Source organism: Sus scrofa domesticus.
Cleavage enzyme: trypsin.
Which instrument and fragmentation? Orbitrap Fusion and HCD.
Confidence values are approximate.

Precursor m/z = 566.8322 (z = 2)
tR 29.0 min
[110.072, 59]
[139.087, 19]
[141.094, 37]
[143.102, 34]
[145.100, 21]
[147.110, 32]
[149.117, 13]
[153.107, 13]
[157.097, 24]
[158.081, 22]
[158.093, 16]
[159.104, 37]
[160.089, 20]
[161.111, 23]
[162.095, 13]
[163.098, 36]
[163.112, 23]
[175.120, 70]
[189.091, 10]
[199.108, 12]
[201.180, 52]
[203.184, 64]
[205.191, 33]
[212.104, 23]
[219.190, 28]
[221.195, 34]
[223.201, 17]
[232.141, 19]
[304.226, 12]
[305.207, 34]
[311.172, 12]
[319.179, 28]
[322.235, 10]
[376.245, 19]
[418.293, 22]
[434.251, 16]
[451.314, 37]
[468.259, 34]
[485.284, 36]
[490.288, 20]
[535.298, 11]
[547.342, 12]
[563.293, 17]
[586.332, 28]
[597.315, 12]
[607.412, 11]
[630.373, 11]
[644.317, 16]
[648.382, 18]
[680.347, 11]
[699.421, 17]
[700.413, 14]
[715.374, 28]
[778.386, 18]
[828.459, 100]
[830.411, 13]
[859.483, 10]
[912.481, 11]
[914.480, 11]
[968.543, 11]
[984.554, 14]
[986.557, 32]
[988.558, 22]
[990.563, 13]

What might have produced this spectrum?
[+304.2054]-IETPNVR
P(correct): 95%
Could also be: none found

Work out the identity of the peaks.
158.093 -> y1-NH3, 175.120 -> y1, 418.293 -> b1, 468.259 -> y4-NH3, 485.284 -> y4, 547.342 -> b2, 586.332 -> y5, 630.373 -> b3-H2O, 648.382 -> b3, 715.374 -> y6, 859.483 -> b5

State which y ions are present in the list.
y1, y4, y5 and y6.

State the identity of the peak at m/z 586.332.
m/z 586.332 is assigned as y5, that is, the last 5 residues (TPNVR), charge 1+.

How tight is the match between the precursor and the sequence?
That is an error of -5.0 ppm, since the calculated m/z is 566.8350.

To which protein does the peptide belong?
Sarcoglycan delta (A0A8D0RKJ9), residues 177 to 183; the same sequence is also encoded elsewhere (other genes: 3).